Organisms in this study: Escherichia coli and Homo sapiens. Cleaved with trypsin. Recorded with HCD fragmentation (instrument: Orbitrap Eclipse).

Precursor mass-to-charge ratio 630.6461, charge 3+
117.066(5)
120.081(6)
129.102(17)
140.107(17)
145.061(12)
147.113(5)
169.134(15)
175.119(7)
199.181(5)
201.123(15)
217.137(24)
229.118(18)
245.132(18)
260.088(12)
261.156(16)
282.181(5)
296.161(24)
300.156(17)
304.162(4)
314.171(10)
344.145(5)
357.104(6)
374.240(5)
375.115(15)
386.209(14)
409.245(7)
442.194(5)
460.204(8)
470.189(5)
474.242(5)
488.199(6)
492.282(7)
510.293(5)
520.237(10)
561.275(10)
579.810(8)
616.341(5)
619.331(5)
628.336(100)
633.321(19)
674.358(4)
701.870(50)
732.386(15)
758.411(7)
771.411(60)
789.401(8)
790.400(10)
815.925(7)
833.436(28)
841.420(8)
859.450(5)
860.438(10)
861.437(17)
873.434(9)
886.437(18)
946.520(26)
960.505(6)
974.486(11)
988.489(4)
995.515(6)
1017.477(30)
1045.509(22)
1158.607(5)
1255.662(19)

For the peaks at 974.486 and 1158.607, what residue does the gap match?
Delta = 184.121; match: lysine (K) with propionylation (residue mass 184.121).

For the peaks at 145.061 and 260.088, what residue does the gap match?
With a residue mass of 115.027, aspartate (D) matches the gap of 115.027.

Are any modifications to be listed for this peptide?
Yes. To report: propionylation on K8.

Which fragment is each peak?
117.066: a2; 120.081: imm(F); 129.102: y1-18; 145.061: b2; 147.113: y1; 260.088: b3; 261.156: y3; 344.145: internal-DDL; 357.104: b4-18; 374.240: y4; 375.115: b4; 460.204: a5; 470.189: b5-18; 488.199: b5; 579.810: y11^2; 616.341: y7; 619.331: y12-18^2; 628.336: y12^2; 701.870: y13^2; 758.411: y14^2; 815.925: y15^2; 873.434: y16^2; 974.486: y10; 1158.607: y11; 1255.662: y12

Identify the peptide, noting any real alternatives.
SGDDLFPK(prop)DDKGNAIGGK [0.90]

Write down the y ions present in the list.
y1, y3, y4, y7, y10, y11, y12, y13, y14, y15 and y16.

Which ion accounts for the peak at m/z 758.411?
Identity of m/z 758.411: y14^2 - the last 14 residues (LFPKDDKGNAIGGK), charge 2+.